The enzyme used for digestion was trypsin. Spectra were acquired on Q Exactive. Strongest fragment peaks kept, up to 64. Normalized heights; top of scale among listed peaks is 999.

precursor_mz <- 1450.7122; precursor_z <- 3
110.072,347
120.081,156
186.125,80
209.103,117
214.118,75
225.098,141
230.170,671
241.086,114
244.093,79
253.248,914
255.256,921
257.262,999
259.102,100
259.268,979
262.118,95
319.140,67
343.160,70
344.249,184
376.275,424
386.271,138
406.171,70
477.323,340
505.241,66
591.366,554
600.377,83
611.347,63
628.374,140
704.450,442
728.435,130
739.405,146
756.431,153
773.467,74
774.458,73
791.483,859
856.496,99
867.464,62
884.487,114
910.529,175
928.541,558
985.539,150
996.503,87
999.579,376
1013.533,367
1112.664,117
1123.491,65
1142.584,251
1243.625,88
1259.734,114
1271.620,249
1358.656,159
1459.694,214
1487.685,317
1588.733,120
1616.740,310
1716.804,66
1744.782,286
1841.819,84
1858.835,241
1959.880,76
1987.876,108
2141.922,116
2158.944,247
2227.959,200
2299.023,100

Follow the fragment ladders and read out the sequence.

For the precursor at m/z 1450.7122 in charge state 3+, the neutral mass is 4349.115 Da.

y ladder from the C-terminus, baseline water + proton = 19.018:
y1 376.275: +357.257 = K(+229.16)
y2 477.323: +101.048 = T
y3 591.366: +114.043 = N
y4 704.450: +113.084 = L/I
y5 791.483: +87.033 = S
y6 928.541: +137.058 = H
y7 999.579: +71.038 = A
y8 1112.664: +113.085 = L/I
y9 1259.734: +147.070 = F
From the last y ion up to MH+: 3090.39 = a gap, left open

We read the b series from the N-terminus, starting from a proton (1.007):
b1 386.271: +385.264 = R with the terminal +229.16
b(n) 628.374: +242.103 = maybe N + Q; order not shown
b(n) 756.431: +128.057 = Q
b(n) 884.487: +128.056 = Q
b(n) 1013.533: +129.046 = E
b(n) 1142.584: +129.051 = E
b(n) 1271.620: +129.036 = E
b(n) 1358.656: +87.036 = S
b(n) 1487.685: +129.029 = E
b(n) 1616.740: +129.055 = E
b(n) 1744.782: +128.042 = Q
b(n) 1858.835: +114.053 = N
b(n) 1987.876: +129.041 = E
b(n) 2158.944: +171.068 = maybe G + N; order not shown

Given the precursor mass, the b ion at 2158.944 and the y ion at 1259.734 break bonds that are 932.45 apart: a gap, left open

From these steps alone: (tmt)-R[242.103 Da]QQEEESEEQNE[171.068 Da][932.45 Da]FLAHSLNTK(tmt). L is written for L/I.

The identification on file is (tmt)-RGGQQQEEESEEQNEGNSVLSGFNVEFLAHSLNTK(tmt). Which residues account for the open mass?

GGQ weighs 242.102, for the gap of 242.103.
GN weighs 171.064, for the gap of 171.068.
SVLSGFNVE weighs 932.460, for the gap of 932.45.
Whole peptide: calculated 4349.120 Da, measured 4349.115.

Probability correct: 99%
Ion assignments:
mz,ion
376.275,y1
477.323,y2
591.366,y3
704.450,y4
791.483,y5
928.541,y6
999.579,y7
1112.664,y8
1259.734,y9
386.271,b1
628.374,b4
756.431,b5
884.487,b6
1013.533,b7
1142.584,b8
1271.620,b9
1358.656,b10
1487.685,b11
1616.740,b12
1744.782,b13
1858.835,b14
1987.876,b15
2158.944,b17
1123.491,b18++
773.467,y5-H2O
774.458,y5-NH3
910.529,y6-H2O
611.347,b4-NH3
739.405,b5-NH3
867.464,b6-NH3
996.503,b7-NH3
1841.819,b14-NH3
2141.922,b17-NH3
2227.959,b18-H2O
600.377,a4
728.435,a5
856.496,a6
985.539,a7
1243.625,a9
1459.694,a11
1588.733,a12
1716.804,a13
1959.880,a15
186.125,internal NV-CO
209.103,internal AH
214.118,internal NV
225.098,internal HS
244.093,internal NE
259.102,internal GNS
262.118,internal FN
319.140,internal GFN
343.160,internal NVE
406.171,internal SGFN
110.072,imm(H)
120.081,imm(F)
230.170,whole tag